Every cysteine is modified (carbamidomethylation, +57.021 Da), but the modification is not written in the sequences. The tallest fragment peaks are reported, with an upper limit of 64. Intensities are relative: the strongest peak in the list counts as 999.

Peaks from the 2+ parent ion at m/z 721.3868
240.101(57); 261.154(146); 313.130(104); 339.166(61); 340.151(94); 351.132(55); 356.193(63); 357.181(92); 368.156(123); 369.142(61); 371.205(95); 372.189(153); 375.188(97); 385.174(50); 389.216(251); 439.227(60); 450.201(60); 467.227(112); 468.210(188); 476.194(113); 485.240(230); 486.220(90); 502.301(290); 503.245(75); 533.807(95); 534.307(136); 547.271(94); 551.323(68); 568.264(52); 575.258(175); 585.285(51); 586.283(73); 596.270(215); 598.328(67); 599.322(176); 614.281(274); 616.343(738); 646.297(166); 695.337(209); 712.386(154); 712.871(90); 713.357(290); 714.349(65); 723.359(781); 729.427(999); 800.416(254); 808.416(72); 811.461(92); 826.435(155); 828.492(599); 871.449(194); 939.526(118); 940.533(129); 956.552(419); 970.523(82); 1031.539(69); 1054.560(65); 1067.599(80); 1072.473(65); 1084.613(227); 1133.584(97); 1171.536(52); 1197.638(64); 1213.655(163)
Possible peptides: {"EVEQQVLNIQNK": 0.99}
Formula: C61H104N18O22; Calculated mass: 1440.7573 Da; Mass error: +1.2 ppm; Matched intensity: 65%; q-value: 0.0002
Marked peaks:
| m/z | ion |
|---|---|
| 261.154 | y2 |
| 389.216 | y3 |
| 502.301 | y4 |
| 616.343 | y5 |
| 729.427 | y6 |
| 828.492 | y7 |
| 956.552 | y8 |
| 1084.613 | y9 |
| 1213.655 | y10 |
| 486.220 | b4 |
| 614.281 | b5 |
| 713.357 | b6 |
| 826.435 | b7 |
| 371.205 | y3-18 |
| 372.189 | y3-17 |
| 599.322 | y5-17 |
| 811.461 | y7-17 |
| 939.526 | y8-17 |
| 1067.599 | y9-17 |
| 598.328 | y10-18^2+ |
| 340.151 | b3-18 |
| 468.210 | b4-18 |
| 596.270 | b5-18 |
| 695.337 | b6-18 |
| 808.416 | b7-18 |
| 586.283 | a5 |
| 712.386 | precursor-18^2+ |
| 712.871 | precursor-17^2+ |
| 356.193 | internal-QQV |
| 485.240 | internal-VEQQ |
| 940.533 | y8-17 isotope |

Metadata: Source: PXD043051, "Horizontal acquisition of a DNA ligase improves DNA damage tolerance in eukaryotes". Derived from Adineta vaga. Digestion protease: trypsin. Acquisition was done on timsTOF Pro.